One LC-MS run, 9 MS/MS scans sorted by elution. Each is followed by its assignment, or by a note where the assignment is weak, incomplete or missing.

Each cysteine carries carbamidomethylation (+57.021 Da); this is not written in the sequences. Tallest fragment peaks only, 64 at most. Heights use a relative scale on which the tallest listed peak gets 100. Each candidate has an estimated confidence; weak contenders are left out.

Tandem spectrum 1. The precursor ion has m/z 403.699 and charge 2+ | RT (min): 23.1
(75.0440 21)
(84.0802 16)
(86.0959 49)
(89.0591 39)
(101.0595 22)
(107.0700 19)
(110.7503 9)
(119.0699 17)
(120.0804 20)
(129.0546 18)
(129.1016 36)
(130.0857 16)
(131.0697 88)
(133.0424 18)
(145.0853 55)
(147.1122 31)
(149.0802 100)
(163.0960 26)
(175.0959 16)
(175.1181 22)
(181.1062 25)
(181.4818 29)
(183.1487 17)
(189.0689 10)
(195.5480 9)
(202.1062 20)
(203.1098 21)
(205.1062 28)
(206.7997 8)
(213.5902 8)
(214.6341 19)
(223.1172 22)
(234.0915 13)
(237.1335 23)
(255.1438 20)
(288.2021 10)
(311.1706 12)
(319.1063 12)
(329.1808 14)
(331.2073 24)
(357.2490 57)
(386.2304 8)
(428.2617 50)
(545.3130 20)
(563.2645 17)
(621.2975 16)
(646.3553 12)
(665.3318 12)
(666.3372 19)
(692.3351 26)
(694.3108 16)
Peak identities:
147.1122,y1 +K
357.2490,y3 +PI
545.3130,y5 +GM
646.3553,y6 +T
319.1063,b3 +CTG
129.1016,y1-H2O
130.0857,y1-NH3
133.0424,a1
234.0915,a2
84.0802,imm K-NH3
86.0959,imm L/I
Suggested sequence: CTGMPIK
Match confidence: 0.75

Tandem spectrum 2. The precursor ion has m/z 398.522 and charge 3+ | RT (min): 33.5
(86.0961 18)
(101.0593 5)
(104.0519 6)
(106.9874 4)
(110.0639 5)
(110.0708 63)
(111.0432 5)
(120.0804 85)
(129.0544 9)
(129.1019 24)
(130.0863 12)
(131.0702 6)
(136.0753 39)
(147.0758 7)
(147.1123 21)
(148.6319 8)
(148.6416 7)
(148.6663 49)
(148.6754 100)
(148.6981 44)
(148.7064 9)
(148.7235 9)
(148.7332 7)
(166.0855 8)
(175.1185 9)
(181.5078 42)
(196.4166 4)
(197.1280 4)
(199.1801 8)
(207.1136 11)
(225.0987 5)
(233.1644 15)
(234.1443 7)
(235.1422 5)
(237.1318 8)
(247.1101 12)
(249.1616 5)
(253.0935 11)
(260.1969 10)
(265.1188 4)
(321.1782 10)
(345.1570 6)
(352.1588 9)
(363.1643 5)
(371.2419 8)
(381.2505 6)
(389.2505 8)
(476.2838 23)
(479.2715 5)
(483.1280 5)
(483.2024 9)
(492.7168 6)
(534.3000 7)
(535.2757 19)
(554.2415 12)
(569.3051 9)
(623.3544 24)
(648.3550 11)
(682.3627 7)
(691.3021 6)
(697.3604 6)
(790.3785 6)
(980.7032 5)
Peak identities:
166.0855,y1 +F
253.0935,b2 +HD
352.1588,b3 +V
483.2024,b4 +M
554.2415,b5 +A
691.3021,b6 +H
790.3785,b7 +V
225.0987,a2
104.0519,imm M
110.0708,imm H
120.0804,imm F
Suggested sequence: HDVMAHVHTF
Match confidence: 0.80

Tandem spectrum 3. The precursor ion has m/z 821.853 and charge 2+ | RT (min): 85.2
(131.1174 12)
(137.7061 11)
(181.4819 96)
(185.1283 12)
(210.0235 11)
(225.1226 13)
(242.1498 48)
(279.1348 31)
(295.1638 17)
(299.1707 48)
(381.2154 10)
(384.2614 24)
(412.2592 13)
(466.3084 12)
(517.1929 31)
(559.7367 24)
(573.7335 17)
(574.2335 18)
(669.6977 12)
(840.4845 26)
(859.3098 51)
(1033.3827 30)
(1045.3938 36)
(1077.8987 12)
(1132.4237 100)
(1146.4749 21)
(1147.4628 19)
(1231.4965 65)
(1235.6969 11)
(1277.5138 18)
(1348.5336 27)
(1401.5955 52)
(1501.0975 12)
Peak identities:
295.1638,y2 +LY
1033.3827,b8
517.1929,b8²⁺
1146.4749,b9 +I
573.7335,b9²⁺
1277.5138,b10 +M
1348.5336,b11 +A
574.2335,b9²⁺ M+1
Suggested sequence: TECNHYNNIMALY
Match confidence: 0.75

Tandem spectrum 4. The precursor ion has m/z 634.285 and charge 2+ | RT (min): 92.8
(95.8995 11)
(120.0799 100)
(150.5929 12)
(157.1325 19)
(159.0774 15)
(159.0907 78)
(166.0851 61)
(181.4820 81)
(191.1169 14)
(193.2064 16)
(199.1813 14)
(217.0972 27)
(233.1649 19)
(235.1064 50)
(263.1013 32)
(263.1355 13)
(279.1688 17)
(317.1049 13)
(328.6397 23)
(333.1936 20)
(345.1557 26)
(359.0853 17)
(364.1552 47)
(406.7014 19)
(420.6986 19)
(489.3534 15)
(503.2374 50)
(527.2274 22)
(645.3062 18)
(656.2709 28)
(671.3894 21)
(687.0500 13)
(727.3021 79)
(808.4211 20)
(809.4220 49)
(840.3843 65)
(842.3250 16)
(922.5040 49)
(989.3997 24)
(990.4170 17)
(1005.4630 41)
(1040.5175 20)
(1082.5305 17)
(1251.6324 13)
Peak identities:
166.0851,y1 +F
279.1688,y2 +L
1005.4630,y8
503.2374,y8²⁺
263.1013,b2 +FD
989.3997,b8
235.1064,a2
727.3021,internal PYEHEA
120.0799,imm F
Suggested sequence: FDPYEHEALF
Match confidence: 0.45

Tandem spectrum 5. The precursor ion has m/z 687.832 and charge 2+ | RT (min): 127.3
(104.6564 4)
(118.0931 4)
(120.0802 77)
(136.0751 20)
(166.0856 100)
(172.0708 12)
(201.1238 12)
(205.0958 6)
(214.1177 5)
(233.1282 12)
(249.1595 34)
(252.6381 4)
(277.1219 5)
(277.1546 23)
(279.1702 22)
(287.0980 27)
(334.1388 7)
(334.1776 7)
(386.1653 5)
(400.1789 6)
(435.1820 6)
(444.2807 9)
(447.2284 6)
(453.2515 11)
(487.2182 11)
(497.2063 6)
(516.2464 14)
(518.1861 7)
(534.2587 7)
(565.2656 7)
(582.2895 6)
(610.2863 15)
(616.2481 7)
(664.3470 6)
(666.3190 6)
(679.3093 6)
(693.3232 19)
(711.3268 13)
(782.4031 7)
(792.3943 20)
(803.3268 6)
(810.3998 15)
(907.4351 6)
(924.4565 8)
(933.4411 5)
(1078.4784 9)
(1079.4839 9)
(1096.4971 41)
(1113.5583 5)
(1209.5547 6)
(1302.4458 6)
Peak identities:
166.0856,y1 +F
279.1702,y2 +I
565.2656,y5 +NGD
277.1546,b2 +YI
334.1776,b3 +G
610.2863,b5 +FE
711.3268,b6 +T
810.3998,b7 +V
924.4565,b8 +N
1096.4971,b10 +GD
1209.5547,b11 +I
693.3232,b6-H2O
792.3943,b7-H2O
907.4351,b8-NH3
1078.4784,b10-H2O
1079.4839,b10-NH3
249.1595,a2
582.2895,a5
782.4031,a7
679.3093,prec-NH3²⁺
172.0708,internal NG
201.1238,internal TV
205.0958,internal GF
214.1177,internal VN
287.0980,internal NGD
334.1388,internal GFE
386.1653,internal VNGD
120.0802,imm F
136.0751,imm Y
Suggested sequence: YIGFETVNGDIF
Match confidence: 0.99
Monoisotopic mass: 1373.6503 Da
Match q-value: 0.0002

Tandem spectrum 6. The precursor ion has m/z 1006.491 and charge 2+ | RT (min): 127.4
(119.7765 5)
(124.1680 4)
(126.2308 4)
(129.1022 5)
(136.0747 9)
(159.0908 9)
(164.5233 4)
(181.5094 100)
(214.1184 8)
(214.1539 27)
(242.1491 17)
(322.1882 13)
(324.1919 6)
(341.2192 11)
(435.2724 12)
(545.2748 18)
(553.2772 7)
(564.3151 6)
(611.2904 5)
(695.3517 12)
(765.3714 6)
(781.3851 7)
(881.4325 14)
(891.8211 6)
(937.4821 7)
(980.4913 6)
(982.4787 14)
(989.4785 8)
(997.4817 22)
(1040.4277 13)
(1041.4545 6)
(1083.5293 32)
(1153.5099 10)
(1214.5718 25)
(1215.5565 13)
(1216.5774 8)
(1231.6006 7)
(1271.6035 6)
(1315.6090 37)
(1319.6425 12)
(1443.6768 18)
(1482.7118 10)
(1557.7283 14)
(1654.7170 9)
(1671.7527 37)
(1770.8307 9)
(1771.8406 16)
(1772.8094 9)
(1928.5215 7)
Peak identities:
322.1882,y2 +FR
435.2724,y3 +I
564.3151,y4 +E
695.3517,y5 +M
881.4325,y6 +W
982.4787,y7 +T
1083.5293,y8 +T
1214.5718,y9 +M
1315.6090,y10 +T
1443.6768,y11 +Q
1557.7283,y12 +N
1671.7527,y13 +N
1770.8307,y14 +V
242.1491,b2 +QL
341.2192,b3 +V
1654.7170,y13-NH3
324.1919,b3-NH3
781.3851,b7-NH3
214.1539,a2
997.4817,prec-H2O²⁺
214.1184,internal VN
159.0908,imm W
1771.8406,y14 M+1
Suggested sequence: QLVNNQTMTTWMEIFR
Match confidence: 0.99
Monoisotopic mass: 2010.9656 Da
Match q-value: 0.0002

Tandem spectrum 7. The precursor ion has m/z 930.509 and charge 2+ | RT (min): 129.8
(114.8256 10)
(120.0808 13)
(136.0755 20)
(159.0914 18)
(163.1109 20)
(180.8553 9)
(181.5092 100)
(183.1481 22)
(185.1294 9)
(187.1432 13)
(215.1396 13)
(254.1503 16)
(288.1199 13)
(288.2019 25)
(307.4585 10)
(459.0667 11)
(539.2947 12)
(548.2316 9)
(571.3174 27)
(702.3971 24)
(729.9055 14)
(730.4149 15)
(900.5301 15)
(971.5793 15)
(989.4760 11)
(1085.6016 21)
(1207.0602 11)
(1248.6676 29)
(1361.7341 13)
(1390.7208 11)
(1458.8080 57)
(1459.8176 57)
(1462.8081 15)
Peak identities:
288.2019,y2 +LR
702.3971,y5 +WLD
900.5301,y7 +VV
971.5793,y8 +A
1085.6016,y9 +N
1248.6676,y10 +Y
1361.7341,y11 +L
1458.8080,y12 +P
729.9055,y12²⁺
215.1396,b2 +IT
254.1503,b3-H2O
187.1432,a2
288.1199,internal TGE
136.0755,imm Y
159.0914,imm W
1459.8176,y12 M+1
Suggested sequence: ITGEPLYNAVVWLDLR as its M+1 isotope
Match confidence: 0.95
Runners-up: LTGEPLYNAVVWLDLR as its M+1 isotope (prob. 0.05)
Monoisotopic mass: 1857.9989 Da
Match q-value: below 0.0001

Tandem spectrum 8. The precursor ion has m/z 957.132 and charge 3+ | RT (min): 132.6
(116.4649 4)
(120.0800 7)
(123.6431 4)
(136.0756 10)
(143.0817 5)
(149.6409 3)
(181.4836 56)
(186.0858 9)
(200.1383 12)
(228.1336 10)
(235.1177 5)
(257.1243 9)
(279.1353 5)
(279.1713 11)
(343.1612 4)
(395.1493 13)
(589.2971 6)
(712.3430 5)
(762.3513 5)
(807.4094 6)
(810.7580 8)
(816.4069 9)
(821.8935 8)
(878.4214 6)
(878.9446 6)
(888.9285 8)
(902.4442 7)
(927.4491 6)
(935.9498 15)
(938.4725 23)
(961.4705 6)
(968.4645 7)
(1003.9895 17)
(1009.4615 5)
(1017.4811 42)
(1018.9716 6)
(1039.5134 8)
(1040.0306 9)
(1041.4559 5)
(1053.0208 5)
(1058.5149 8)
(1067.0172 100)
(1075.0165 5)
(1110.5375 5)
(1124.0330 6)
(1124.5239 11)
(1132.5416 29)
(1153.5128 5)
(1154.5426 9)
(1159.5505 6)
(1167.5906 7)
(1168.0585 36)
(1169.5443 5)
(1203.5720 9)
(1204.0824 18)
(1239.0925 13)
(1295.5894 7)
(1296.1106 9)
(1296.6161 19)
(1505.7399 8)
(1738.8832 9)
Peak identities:
279.1713,y2 +LF
395.1493,b3 +CPH
1295.5894,b11
1505.7399,b13 +PL
821.8935,b14²⁺ +H
935.9498,b16²⁺ +LD
1017.4811,b17²⁺ +Y
1067.0172,b18²⁺ +V
1132.5416,b19²⁺ +M
1168.0585,b20²⁺ +A
1203.5720,b21²⁺ +A
1239.0925,b22²⁺ +A
1296.1106,b23²⁺ +N
589.2971,y6-NH3
927.4491,b16-NH3²⁺
1058.5149,b18-NH3²⁺
1124.0330,b19-NH3²⁺
1159.5505,b20-NH3²⁺
143.0817,internal AA
186.0858,internal AN
200.1383,internal NL-CO
228.1336,internal NL
235.1177,internal PH
257.1243,internal AAN
120.0800,imm F
136.0756,imm Y
1204.0824,b21²⁺ M+1
1296.6161,b23²⁺ M+1
Suggested sequence: CPHPLTFDVNNPLHLDYVMAAANLF
Match confidence: 0.99
Monoisotopic mass: 2868.3727 Da
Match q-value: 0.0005

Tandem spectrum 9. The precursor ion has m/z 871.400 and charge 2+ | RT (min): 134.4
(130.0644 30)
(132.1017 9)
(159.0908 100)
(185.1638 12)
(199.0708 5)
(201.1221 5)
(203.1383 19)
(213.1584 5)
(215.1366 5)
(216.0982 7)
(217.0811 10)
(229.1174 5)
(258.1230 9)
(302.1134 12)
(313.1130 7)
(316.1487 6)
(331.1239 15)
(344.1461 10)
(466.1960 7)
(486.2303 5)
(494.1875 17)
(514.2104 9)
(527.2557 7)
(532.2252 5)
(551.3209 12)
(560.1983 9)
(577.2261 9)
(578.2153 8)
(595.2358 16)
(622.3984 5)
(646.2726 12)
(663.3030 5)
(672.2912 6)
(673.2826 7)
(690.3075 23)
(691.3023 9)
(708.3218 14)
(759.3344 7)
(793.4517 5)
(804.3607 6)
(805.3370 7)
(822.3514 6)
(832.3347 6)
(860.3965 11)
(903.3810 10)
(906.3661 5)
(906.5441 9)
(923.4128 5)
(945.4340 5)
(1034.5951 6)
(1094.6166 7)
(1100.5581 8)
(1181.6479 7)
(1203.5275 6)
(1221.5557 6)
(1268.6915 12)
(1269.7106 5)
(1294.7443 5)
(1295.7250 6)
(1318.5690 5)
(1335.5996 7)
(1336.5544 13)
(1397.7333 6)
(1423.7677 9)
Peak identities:
132.1017,y1 +L
203.1383,y2 +A
217.0811,b2 +DT
331.1239,b3 +N
494.1875,b4 +Y
595.2358,b5 +T
708.3218,b6 +L
822.3514,b7 +N
923.4128,b8 +T
486.2303,y4-H2O
199.0708,b2-H2O
313.1130,b3-H2O
577.2261,b5-H2O
578.2153,b5-NH3
690.3075,b6-H2O
804.3607,b7-H2O
805.3370,b7-NH3
1336.5544,b12-NH3
466.1960,a4
201.1221,internal SL
215.1366,internal TL
216.0982,internal TN
229.1174,internal LD
258.1230,internal WA
302.1134,internal DW
316.1487,internal DSL
159.0908,imm W
Suggested sequence: DTNYTLNTDSLDWAL
Match confidence: 0.99
Monoisotopic mass: 1740.7843 Da
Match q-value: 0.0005

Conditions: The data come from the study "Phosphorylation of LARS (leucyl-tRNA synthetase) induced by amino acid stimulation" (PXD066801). The sample under study is from Homo sapiens. Conditions of this sample: strain: HEK293T; material: cells; genotype: overexpression of FLAG-tagged LARS; extract: anti-FLAG affinity purification, in-gel digest of LARS band. Proteins were cut into peptides with trypsin. Run on Orbitrap Eclipse.